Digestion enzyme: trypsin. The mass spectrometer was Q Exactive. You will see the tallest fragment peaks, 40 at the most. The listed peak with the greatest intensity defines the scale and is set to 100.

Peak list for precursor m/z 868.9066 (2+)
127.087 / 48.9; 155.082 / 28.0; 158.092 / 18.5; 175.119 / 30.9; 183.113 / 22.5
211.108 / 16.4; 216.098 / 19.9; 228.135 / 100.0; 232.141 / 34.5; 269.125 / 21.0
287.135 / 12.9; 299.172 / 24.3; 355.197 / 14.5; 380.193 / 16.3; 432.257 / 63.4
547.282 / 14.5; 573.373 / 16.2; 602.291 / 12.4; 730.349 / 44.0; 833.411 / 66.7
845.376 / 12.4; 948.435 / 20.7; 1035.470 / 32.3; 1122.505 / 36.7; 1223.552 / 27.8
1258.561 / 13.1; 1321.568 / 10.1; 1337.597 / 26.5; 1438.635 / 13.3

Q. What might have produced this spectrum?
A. LNATNTSSDGTQDSIGR
Estimated confidence: 99%
Alternatives: n/a

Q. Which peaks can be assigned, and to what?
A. b2 (228.135) | y8 (833.411) | y4 (432.257) | y11 (1122.505) | y2 (232.141) | y10 (1035.470) | y1 (175.119) | y12 (1223.552) | y13 (1337.597) | b3 (299.172) | internal NAT-H2O (269.125) | y9 (948.435) | internal TN (216.098) | y1-NH3 (158.092) | b2-NH3 (211.108) | y5 (547.282) | y14 (1438.635) | internal NAT (287.135)